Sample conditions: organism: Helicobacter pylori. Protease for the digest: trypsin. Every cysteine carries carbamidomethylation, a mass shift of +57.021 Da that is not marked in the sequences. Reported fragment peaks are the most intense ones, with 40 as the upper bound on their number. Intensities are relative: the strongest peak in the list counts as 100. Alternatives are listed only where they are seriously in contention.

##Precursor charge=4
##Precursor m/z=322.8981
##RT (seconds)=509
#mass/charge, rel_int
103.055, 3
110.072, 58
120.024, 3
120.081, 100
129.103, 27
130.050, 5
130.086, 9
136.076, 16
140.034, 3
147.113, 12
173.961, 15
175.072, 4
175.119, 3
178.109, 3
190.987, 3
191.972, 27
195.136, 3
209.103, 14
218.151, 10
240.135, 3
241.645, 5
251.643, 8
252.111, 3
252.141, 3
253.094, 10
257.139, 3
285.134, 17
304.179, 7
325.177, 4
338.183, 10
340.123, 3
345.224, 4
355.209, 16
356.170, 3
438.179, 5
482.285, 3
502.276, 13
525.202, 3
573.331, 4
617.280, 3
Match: DSDHNAFFHAK
Estimated confidence: firm
Formula: C57H77N17O18 | Theoretical neutral mass: 1287.5632 Da | Precursor error: +0.0 ppm | Explained intensity: 73% | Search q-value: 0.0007 | Source protein: 2,3-bisphosphoglycerate-independent phosphoglycerate mutase (gpmI, P56196) | Protein's organism: Helicobacter pylori | Order taken from the database: D1-A6
Explained peaks: 110.072 is H immonium, 120.081 is F immonium, 129.103 is y1-H2O, 130.086 is y1-NH3, 147.113 is y1, 175.072 is a2, 178.109 is y3²⁺, 209.103 is internal-HA, 218.151 is y2, 251.643 is y4²⁺, 252.111 is internal-HN, 253.094 is internal-DH, 257.139 is internal-FH-CO, 285.134 is internal-FH, 325.177 is y5²⁺, 338.183 is y3-NH3, 355.209 is y3, 356.170 is internal-FHA, 502.276 is y4